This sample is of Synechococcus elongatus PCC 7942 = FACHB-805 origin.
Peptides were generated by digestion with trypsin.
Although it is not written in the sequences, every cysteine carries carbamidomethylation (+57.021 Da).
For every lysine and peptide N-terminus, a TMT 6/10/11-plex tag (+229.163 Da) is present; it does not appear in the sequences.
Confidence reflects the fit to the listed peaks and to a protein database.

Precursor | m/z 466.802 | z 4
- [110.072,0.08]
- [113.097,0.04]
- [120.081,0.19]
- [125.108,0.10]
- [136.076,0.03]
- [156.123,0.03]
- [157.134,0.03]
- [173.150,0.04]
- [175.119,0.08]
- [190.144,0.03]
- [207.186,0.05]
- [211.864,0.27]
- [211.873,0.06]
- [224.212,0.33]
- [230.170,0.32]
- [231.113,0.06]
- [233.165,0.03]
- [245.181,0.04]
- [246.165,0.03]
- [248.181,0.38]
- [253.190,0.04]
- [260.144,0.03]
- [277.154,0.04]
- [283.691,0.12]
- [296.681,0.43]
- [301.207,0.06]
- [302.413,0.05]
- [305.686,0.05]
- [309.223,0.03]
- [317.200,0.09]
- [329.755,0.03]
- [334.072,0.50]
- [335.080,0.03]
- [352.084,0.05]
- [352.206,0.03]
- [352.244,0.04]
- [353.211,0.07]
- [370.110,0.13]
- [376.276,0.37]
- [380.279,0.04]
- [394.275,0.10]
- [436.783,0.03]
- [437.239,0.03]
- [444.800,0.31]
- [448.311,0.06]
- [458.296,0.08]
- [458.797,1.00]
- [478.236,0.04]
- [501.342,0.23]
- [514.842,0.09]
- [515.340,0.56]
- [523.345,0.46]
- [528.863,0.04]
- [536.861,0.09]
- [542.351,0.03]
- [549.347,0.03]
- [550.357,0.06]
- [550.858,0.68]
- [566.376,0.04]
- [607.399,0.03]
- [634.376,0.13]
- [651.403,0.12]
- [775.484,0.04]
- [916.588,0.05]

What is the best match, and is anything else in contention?
KVTEIAIQFK (almost certain)

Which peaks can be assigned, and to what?
376.276 is y1, 523.345 is y2, 651.403 is y3, 394.275 is b3^2+, 916.588 is b4, 458.797 is b4^2+, 515.340 is b5^2+, 550.858 is b6^2+, 607.399 is b7^2+, 634.376 is y3-NH3, 120.081 is immonium F, 230.170 is tag ion

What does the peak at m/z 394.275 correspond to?
The peak at m/z 394.275 is assigned to b3^2+, which represents the first 3 residues (KVT), charge 2+.

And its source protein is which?
Glucose-6-phosphate 1-dehydrogenase (zwf, P29686), residues 365 to 374.